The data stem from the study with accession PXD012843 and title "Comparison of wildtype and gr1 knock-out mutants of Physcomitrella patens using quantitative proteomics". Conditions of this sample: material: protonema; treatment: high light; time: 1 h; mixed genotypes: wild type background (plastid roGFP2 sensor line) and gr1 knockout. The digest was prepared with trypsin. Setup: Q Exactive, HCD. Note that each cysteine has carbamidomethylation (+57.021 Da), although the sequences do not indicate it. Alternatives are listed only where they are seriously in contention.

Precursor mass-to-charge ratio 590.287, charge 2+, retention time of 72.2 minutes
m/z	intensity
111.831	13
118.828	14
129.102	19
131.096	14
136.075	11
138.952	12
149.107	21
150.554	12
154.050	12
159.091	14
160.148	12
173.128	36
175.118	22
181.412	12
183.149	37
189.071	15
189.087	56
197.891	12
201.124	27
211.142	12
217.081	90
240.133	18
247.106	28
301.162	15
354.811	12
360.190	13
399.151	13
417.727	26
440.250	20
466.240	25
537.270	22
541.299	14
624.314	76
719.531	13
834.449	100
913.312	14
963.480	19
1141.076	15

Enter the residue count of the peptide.
11 residues in total.

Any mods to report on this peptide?
No modification to report.

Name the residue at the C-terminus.
Arginine, symbol R.

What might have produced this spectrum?
SEEPISAGAYR (secure, 99%)

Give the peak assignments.
y1 175.118 | y4 466.240 | y5 537.270 | y6 624.314 | y8 834.449 | y8++ 417.727 | y9 963.480 | b2 217.081 | y7-H2O++ 360.190 | a2 189.087 | int. IS-CO 173.128 | int. PI-CO 183.149 | int. IS 201.124 | int. PI 211.142 | imm Y 136.075